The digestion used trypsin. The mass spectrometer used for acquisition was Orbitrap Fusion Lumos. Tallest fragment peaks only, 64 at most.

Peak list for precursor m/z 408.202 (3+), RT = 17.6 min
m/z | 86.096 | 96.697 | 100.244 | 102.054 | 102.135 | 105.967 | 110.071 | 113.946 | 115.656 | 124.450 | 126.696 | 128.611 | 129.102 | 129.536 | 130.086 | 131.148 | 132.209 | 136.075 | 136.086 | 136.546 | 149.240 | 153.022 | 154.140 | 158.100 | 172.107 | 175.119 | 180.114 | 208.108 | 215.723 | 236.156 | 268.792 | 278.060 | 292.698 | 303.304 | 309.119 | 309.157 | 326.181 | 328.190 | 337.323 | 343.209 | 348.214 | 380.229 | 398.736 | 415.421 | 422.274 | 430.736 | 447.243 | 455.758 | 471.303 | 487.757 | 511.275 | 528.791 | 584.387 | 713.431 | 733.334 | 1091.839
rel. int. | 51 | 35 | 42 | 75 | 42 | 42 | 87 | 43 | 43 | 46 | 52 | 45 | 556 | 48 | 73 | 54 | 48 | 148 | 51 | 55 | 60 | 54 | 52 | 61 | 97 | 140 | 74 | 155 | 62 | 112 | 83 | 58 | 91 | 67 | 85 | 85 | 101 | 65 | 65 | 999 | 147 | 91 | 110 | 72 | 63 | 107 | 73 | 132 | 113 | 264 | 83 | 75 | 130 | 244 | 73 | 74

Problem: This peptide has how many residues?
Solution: Residues: 10.

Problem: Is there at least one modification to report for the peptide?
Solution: Yes. What should be reported: oxidation on M1 and oxidation on M4.

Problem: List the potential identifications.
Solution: M[Oxidation]TNM[Oxidation]ELKPAR (firm, 99%)

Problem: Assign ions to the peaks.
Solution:
- immonium L/I, 86.096
- immonium E, 102.054
- y_3(2+), 172.107
- y_1, 175.119
- y_4(2+), 236.156
- y_5(2+), 292.698
- y_3-17, 326.181
- y_3, 343.209
- y_6-18(2+), 348.214
- y_7-64(2+), 398.736
- y_7(2+), 430.736
- y_8-64(2+), 455.758
- y_4, 471.303
- y_8(2+), 487.757
- y_5, 584.387
- y_6, 713.431

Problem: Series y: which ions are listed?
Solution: y1, y3, y4, y5, y6, y7 and y8.

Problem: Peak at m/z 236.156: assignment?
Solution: m/z 236.156 is labelled y_4(2+), which refers to the last 4 residues (KPAR), charge 2+.